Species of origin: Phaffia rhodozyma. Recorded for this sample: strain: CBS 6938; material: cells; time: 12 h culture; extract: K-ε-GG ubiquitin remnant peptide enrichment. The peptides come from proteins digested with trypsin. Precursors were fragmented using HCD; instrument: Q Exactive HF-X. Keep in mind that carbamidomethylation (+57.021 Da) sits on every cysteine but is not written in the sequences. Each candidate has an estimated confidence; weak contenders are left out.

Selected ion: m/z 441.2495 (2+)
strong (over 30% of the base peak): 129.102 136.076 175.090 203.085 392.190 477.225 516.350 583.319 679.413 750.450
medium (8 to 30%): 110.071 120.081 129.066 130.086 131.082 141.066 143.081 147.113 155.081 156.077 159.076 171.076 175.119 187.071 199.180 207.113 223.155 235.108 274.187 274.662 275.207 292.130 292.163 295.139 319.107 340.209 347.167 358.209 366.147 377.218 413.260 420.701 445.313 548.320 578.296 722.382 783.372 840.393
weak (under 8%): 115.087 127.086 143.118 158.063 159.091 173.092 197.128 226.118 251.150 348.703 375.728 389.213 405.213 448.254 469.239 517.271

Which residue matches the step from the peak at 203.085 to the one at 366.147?
Spacing 163.062 -> tyrosine (Y), residue mass 163.063.

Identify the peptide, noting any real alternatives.
MAYAGLKK, 0.99

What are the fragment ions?
129.102 (y1-H2O), 130.086 (y1-NH3), 136.076 (Y immonium), 147.113 (y1), 175.090 (a2), 203.085 (b2), 275.207 (y2), 292.130 (internal YAG), 340.209 (y6(2+)), 366.147 (b3), 375.728 (y7(2+)), 405.213 (internal YAGL), 445.313 (y4), 516.350 (y5), 679.413 (y6), 750.450 (y7)

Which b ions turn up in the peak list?
b2 and b3.

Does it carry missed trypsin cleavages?
The missed-cleavage count is 1, with no cut after K7.

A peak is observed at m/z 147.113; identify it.
The peak at m/z 147.113 comes from y1, that is, the last residue (K), charge 1+.

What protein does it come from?
Cytochrome c (CYC1, A0A0F7SK75), residues 85 to 92.